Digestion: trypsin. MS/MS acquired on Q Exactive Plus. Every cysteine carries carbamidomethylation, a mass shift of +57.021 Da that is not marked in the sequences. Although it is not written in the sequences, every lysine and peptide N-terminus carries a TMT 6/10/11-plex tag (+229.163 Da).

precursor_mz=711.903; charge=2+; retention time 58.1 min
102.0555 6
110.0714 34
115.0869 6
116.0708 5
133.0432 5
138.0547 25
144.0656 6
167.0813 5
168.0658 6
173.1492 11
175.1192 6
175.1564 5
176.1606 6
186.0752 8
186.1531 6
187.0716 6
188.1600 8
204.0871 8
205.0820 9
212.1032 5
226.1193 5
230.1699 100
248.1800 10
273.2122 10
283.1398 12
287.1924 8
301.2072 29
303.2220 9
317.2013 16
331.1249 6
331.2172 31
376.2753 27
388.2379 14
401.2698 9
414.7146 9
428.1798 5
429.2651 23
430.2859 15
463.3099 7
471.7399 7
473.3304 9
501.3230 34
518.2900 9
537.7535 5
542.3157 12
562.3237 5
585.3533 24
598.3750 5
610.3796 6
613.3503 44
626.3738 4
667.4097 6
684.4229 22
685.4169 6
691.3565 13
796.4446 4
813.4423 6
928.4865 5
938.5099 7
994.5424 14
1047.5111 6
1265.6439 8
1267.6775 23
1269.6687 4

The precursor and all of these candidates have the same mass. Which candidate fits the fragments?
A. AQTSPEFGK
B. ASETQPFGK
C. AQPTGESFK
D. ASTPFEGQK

Final answer: C, AQPTGESFK.

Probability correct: 0.95
Assignments: 102.0555 (imm E), 230.1699 (intact tag), 273.2122 (a1), 301.2072 (b1), 376.2753 (y1), 401.2698 (a2), 429.2651 (b2), 610.3796 (y3), 796.4446 (y5), 813.4423 (b6), 994.5424 (y7), 1047.5111 (b8)